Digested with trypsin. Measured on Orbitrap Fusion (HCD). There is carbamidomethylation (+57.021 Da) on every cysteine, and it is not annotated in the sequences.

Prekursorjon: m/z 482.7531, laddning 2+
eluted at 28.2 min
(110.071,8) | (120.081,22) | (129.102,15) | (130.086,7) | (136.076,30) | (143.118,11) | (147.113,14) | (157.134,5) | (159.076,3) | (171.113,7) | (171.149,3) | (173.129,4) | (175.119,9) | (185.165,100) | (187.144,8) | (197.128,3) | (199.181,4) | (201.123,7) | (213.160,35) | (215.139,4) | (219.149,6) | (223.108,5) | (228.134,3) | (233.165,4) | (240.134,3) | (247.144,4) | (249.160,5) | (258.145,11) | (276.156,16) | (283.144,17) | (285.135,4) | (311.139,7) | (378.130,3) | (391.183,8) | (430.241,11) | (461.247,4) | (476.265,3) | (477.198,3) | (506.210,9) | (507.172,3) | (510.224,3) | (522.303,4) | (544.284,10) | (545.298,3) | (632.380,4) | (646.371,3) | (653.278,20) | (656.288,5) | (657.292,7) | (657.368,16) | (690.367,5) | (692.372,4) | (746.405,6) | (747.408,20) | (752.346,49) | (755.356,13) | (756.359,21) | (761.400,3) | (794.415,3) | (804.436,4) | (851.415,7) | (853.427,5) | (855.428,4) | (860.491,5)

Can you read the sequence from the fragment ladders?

From precursor m/z 482.7531 and charge 2+, the neutral mass comes to 963.492 Da.

y series from the C-terminal end, starting value H2O + H+ (19.018):
y1 147.113: +128.095 = K
y2 276.156: +129.043 = E
y3 391.183: +115.027 = D
y4 506.210: +115.027 = D
y5 653.278: +147.068 = F
y6 752.346: +99.068 = V
y7 851.415: +99.069 = V
Last y -> MH+ (whole peptide): 113.08 = L/I

Peptide match LVVFDDEK; calc. mass 963.491 Da. The mass differences alone cannot distinguish L from I.

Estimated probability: 0.99
Annotation:
- y1, 147.113
- y2, 276.156
- y3, 391.183
- y4, 506.210
- y5, 653.278
- y6, 752.346
- y7, 851.415
- b2, 213.160
- y1-18, 129.102
- y1-17, 130.086
- y2-18, 258.145
- a2, 185.165
- internal VF-28, 219.149
- internal VF, 247.144
- internal FDD, 378.130
- internal VFDD, 477.198
- internal FDDE, 507.172
- imm(F), 120.081